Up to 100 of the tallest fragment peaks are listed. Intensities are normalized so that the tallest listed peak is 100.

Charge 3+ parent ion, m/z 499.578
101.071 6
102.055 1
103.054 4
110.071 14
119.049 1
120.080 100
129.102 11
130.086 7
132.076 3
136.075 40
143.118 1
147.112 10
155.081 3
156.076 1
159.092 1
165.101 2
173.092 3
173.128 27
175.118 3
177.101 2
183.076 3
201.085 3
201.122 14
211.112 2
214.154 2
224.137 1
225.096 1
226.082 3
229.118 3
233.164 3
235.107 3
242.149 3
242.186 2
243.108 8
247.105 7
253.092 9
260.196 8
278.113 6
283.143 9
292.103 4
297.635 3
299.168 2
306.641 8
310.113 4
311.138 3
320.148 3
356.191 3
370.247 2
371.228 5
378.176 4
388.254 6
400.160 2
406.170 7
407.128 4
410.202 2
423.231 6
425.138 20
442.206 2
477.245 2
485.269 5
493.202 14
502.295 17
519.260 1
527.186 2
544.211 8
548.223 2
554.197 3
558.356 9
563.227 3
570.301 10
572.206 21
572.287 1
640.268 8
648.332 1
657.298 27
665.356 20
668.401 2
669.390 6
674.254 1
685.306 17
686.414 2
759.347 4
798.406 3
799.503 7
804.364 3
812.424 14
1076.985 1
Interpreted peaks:
- 101.071: immonium Q
- 110.071: immonium H
- 120.080: immonium F
- 129.102: y1-H2O
- 130.086: y1-NH3
- 136.075: immonium Y
- 147.112: y1
- 214.154: int. QL-CO
- 225.096: int. DH-CO
- 242.149: int. QL
- 242.186: y2-H2O
- 243.108: int. NQ
- 253.092: int. DH
- 260.196: y2
- 278.113: int. YN
- 283.143: int. FY-CO
- 292.103: b3-H2O
- 310.113: b3
- 311.138: int. FY
- 356.191: int. NQL
- 371.228: y3-NH3
- 388.254: y3
- 400.160: int. HDF
- 406.170: int. YNQ
- 407.128: b4-H2O
- 425.138: b4
- 485.269: y4-NH3
- 502.295: y4
- 544.211: a5
- 554.197: b5-H2O
- 572.206: b5
- 648.332: y5-NH3
- 665.356: y5
- 812.424: y6
Candidate peptides: {"GDHDFIFYNQLK": "confident"}
Modifications: none
Explained intensity: 60%
Backbone bonds with an ion: 9 of 11
Measured neutral mass: 1495.712 Da

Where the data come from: Protease for the digest: trypsin. Instrument = Q Exactive. Multiply charged fragments may be listed at their singly charged m/z, since the data were charge-deconvoluted.